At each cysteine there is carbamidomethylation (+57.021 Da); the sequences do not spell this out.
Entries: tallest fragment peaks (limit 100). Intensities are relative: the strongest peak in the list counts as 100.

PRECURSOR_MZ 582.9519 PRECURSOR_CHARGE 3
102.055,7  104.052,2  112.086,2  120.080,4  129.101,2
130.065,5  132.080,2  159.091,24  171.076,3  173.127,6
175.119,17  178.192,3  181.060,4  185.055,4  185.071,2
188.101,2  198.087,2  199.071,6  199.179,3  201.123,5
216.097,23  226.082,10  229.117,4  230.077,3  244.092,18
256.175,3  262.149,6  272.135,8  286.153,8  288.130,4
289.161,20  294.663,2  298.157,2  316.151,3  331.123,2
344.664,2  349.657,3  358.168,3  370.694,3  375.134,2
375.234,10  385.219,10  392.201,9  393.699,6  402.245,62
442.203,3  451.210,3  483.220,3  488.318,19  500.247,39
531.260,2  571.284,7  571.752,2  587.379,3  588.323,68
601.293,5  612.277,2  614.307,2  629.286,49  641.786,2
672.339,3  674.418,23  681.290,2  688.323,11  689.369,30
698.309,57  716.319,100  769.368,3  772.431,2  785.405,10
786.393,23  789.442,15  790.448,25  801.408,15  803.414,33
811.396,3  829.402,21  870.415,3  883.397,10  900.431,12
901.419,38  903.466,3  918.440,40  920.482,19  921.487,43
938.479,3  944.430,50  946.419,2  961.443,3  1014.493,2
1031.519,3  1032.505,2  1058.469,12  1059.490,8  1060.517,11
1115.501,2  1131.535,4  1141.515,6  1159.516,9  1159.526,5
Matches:
  RVEDESLDNTWLNR - high, 99%
Modified residues: none
Formula: C73H115N23O27
Precursor error: +0.3 ppm
Intensity explained: 72%
Cleavages seen: 12 of 13
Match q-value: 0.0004
Measured neutral mass: 1745.834 Da
Order not fixed by the main ion series: R1-V2
Peaks accounted for: 175.119: y1 | 289.161: y2 | 402.245: y3 | 588.323: y4 | 294.663: y4(2+) | 689.369: y5 | 803.414: y6 | 918.440: y7 | 1031.519: y8 | 256.175: b2 | 385.219: b3 | 500.247: b4 | 629.286: b5 | 716.319: b6 | 829.402: b7 | 944.430: b8 | 1058.469: b9 | 1159.526: b10 | 272.135: y2-NH3 | 286.153: y4-NH3(2+) | 672.339: y5-NH3 | 785.405: y6-H2O | 786.393: y6-NH3 | 393.699: y6-NH3(2+) | 900.431: y7-H2O | 901.419: y7-NH3 | 451.210: y7-NH3(2+) | 1014.493: y8-NH3 | 120.080: b2-NH3(2+) | 483.220: b4-NH3 | 698.309: b6-H2O | 349.657: b6-H2O(2+) | 811.396: b7-H2O | 1141.515: b10-H2O | 571.752: b10-NH3(2+) | 601.293: a5 | 688.323: a6 | 801.408: a7 | 173.127: int. SL-CO | 188.101: int. NT-CO | 198.087: int. NT-H2O | 201.123: int. SL | 216.097: int. NT | 229.117: int. VE | 230.077: int. DN | 316.151: int. SLD | 331.123: int. DNT | 102.055: immonium E | 112.086: immonium R-NH3 | 159.091: immonium W

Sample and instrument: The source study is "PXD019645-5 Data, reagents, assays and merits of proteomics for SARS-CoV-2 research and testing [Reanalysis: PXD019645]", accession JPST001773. Cell lysate digested and fractionated offline (about 48 fractions); fractions analysed by LC-MS/MS on an Orbitrap Fusion Lumos, processed with MaxQuant. Protease: trypsin. Recorded on Orbitrap Fusion Lumos.